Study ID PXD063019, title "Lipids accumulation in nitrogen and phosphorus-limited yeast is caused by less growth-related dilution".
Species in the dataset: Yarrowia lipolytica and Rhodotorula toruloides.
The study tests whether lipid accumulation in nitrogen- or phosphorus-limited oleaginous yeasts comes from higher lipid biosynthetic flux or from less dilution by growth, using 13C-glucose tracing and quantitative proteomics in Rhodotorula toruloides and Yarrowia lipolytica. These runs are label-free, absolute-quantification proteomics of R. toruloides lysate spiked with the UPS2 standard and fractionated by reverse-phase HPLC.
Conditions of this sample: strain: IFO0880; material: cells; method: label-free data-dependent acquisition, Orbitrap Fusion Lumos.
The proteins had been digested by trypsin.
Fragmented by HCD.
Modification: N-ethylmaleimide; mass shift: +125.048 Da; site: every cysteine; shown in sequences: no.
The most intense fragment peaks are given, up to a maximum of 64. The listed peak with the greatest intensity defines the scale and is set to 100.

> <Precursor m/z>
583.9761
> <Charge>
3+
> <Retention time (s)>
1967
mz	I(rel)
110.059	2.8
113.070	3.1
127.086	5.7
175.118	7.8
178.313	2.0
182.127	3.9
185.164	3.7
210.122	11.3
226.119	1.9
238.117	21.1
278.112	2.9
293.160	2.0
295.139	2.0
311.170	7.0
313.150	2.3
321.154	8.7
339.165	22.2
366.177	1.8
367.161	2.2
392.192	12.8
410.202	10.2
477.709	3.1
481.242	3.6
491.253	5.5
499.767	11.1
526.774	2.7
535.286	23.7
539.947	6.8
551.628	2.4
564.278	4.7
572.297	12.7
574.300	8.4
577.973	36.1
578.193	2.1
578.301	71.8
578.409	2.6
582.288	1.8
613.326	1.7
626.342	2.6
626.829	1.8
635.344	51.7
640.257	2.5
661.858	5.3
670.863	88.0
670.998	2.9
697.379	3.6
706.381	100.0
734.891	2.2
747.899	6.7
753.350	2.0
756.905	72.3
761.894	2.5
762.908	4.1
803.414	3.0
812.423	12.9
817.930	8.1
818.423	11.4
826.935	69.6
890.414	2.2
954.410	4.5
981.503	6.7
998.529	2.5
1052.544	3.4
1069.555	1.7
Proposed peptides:
#1 (+42.01)-PQAAATVAPFSQAHRR	good, 90%
Modified residues: acetylation on the N-terminus
Molecular formula: C76H120N26O22
Explained intensity: 61%
Backbone bonds with an ion: 7 of 15
Source protein: NADH dehydrogenase [ubiquinone] 1 beta subcomplex subunit 9 (Rt10032_c02g1154, A0A511K9S9)
Residues whose order the peaks leave open: P1-A3, P9-R15
Fragment ions:
  175.118 y(1)
  311.170 a(3)
  321.154 b(3)-H2O
  339.165 b(3)
  392.192 b(4)-H2O
  410.202 b(4)
  481.242 b(5)
  491.253 y(8)-NH3++
  499.767 y(8)++
  526.774 y(9)-NH3++
  535.286 y(9)++
  564.278 b(6)-H2O
  577.973 p-H2O+++
  578.301 p-NH3+++
  582.288 b(6)
  626.342 y(11)-H2O++
  626.829 y(11)-NH3++
  635.344 y(11)++
  661.858 y(12)-H2O++
  670.863 y(12)++
  697.379 y(13)-H2O++
  706.381 y(13)++
  981.503 y(8)-NH3
  998.529 y(8)
  1052.544 y(9)-NH3
  1069.555 y(9)